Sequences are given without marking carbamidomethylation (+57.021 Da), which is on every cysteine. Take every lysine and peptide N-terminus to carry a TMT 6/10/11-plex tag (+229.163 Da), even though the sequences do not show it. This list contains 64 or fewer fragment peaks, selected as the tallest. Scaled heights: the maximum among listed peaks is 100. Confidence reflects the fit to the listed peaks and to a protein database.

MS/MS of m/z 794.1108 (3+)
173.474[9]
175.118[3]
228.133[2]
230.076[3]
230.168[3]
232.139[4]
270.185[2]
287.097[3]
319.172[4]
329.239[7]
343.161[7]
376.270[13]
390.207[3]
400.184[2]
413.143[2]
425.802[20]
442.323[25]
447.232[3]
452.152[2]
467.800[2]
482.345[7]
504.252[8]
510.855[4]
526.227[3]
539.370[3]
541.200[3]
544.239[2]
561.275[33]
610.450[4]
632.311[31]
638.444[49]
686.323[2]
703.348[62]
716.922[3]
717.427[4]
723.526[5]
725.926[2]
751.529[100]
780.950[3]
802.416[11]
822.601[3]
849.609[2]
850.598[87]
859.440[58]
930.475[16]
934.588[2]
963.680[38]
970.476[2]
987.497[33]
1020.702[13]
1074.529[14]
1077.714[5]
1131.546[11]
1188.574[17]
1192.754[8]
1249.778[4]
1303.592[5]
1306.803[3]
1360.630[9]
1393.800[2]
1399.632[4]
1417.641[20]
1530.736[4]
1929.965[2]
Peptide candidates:
- VLPVLVLGGDGGSGAGVAAGGGASGR (near certain)
Intensity explained: 88%
Backbone bonds with an ion: 25 of 25
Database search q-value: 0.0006
Protein: Polycystin cation channel PKD1/PKD2 domain-containing protein (CHLRE_13g569550v5, A0A2K3CZJ6)
Location: 2798-2823
Order not shown by the fragments: none
Ion assignments:
173.474[9] = ?
175.118[3] = y1
228.133[2] = LGG internal
230.076[3] = GGD internal
230.168[3] = cleaved tag
232.139[4] = y2
270.185[2] = ?
287.097[3] = GGDG internal
319.172[4] = y3
329.239[7] = b1
343.161[7] = LGGD internal
376.270[13] = ?
390.207[3] = y4
400.184[2] = ?
413.143[2] = ?
425.802[20] = ?
442.323[25] = b2
447.232[3] = y5
452.152[2] = ?
467.800[2] = ?
482.345[7] = ?
504.252[8] = y6
510.855[4] = ?
526.227[3] = ?
539.370[3] = b3
541.200[3] = ?
544.239[2] = ?
561.275[33] = y7
610.450[4] = a4
632.311[31] = y8
638.444[49] = b4
686.323[2] = y9-NH3
703.348[62] = y9
716.922[3] = ?
717.427[4] = ?
723.526[5] = ?
725.926[2] = ?
751.529[100] = b5
780.950[3] = ?
802.416[11] = y10
822.601[3] = a6
849.609[2] = ?
850.598[87] = b6
859.440[58] = y11
930.475[16] = y12
934.588[2] = ?
963.680[38] = b7
970.476[2] = y13-NH3
987.497[33] = y13
1020.702[13] = b8
1074.529[14] = y14
1077.714[5] = b9
1131.546[11] = y15
1188.574[17] = y16
1192.754[8] = b10
1249.778[4] = b11
1303.592[5] = y17
1306.803[3] = b12
1360.630[9] = y18
1393.800[2] = ?
1399.632[4] = y19-H2O
1417.641[20] = y19
1530.736[4] = y20
1929.965[2] = ?

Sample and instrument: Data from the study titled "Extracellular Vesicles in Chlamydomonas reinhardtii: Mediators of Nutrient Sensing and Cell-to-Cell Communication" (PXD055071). In terms of species, the sample is from Chlamydomonas reinhardtii. Sample conditions: material: extracellular vesicles from culture medium. The digesting enzyme was trypsin. The mass spectrometer used was Orbitrap Fusion, with HCD as the fragmentation method.